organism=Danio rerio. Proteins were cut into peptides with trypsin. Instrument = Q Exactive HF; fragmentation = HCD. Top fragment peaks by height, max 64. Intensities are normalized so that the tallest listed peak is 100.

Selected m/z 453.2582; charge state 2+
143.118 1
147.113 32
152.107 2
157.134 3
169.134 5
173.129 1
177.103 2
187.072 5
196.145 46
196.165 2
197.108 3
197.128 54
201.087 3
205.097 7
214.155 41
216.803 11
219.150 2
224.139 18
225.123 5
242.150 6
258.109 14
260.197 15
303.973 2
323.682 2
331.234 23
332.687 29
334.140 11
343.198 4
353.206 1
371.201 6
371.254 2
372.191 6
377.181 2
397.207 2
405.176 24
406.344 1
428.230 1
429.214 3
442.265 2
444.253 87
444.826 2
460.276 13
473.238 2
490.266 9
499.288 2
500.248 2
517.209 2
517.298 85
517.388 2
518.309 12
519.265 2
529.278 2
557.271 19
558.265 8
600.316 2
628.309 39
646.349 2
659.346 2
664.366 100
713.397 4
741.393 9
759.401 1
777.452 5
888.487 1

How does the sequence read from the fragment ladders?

The precursor sits at m/z 453.2582 with charge 2+, so the neutral mass is 904.502 Da.

Series: y; read from: C-terminus; start: water plus a proton (19.018):
y1 147.113: +128.095 = K
y2 260.197: +113.084 = L/I
y3 331.234: +71.037 = A
y4 460.276: +129.042 = E
y5 517.298: +57.022 = G
y6 664.366: +147.068 = F
y7 777.452: +113.086 = L/I
The last y ion falls 128.06 short of MH+, which corresponds to Q

From a start of one proton (1.007), the b ions read from the N-terminal end:
b2 242.150: +241.143 = possibly L/I + Q
b 759.401: +517.251 = an unresolved gap
Last b ion to whole peptide (MH+, less water): 128.10 = K

The matched sequence, QIFGEAIK, has a theoretical mass of 904.502 Da. Note that the steps do not separate L from I.

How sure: 0.99
Fragment ions:
147.113 y1+
260.197 y2+
331.234 y3+
460.276 y4+
517.298 y5+
664.366 y6+
332.687 y6++
777.452 y7+
242.150 b2+
759.401 b7+
442.265 y4-H2O+
499.288 y5-H2O+
646.349 y6-H2O+
323.682 y6-H2O++
224.139 b2-H2O+
225.123 b2-NH3+
372.191 b3-NH3+
428.230 b4-H2O+
429.214 b4-NH3+
557.271 b5-H2O+
628.309 b6-H2O+
741.393 b7-H2O+
214.155 a2+
444.253 precursor-H2O++
177.103 FG-CO internal
187.072 GE internal
201.087 EA internal
205.097 FG internal
258.109 GEA internal
334.140 FGE internal
405.176 FGEA internal